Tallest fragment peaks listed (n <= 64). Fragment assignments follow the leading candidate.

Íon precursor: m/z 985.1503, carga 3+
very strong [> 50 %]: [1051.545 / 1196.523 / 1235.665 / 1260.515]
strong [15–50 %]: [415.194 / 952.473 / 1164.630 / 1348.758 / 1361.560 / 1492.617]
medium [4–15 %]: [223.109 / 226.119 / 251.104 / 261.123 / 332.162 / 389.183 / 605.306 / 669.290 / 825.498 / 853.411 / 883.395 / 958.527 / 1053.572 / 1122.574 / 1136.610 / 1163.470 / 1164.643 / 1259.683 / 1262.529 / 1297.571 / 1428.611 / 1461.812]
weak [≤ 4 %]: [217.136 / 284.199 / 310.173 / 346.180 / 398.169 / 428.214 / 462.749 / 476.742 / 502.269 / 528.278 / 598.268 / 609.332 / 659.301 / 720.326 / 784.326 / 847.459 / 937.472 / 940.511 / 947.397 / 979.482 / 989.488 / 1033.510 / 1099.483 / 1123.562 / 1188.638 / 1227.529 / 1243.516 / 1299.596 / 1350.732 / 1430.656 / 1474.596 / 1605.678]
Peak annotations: y4 598.268; y5 669.290; y6 784.326; y7 947.397; y9 1163.470; y10 1260.515; y11 1361.560; y12 1492.617; y13 1605.678; b6 609.332; b8 853.411; b9 952.473; b9^2 476.742; b10 1051.545; b11 1164.630; b12 1235.665; b13 1348.758; b14 1461.812; b16^2 847.459; y5-CH4SO 605.306; y7-CH4SO 883.395; y10-CH4SO 1196.523; y10-NH3 1243.516; y11-CH4SO 1297.571; y12-CH4SO 1428.611; y12-H2O 1474.596; p-NH3^3 979.482; int(VLA) 284.199; int(LMT) 346.180
Interpretation: ALSSHLEDVVLALLMTPSEYDAFEM(+15.99)R
Posterior probability: 99%
Precursor error: +1.4 ppm; Explained intensity: 73%; Bond coverage: 15 of 25; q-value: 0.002; Species: Danio rerio; Precursor neutral mass: 2952.429 Da; Residues whose order the peaks leave open: A1-L6, E7-D8, S18-E19, F23-R26

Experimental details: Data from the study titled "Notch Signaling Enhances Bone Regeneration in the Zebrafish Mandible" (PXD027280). This sample is of Danio rerio origin. Homogenized mandible tissue protein (200 µg) digested by FASP with LysC and trypsin, C18 desalted; nanoUPLC 180 min reversed-phase gradient on Q Exactive HF, positive ESI, Top15 data-dependent HCD. Sample conditions: material: regenerating mandible tissue. Proteins were cut into peptides with trypsin. Analysis was carried out on Q Exactive HF. Where isotope peaks gave a fragment's charge, it was converted to its singly charged m/z.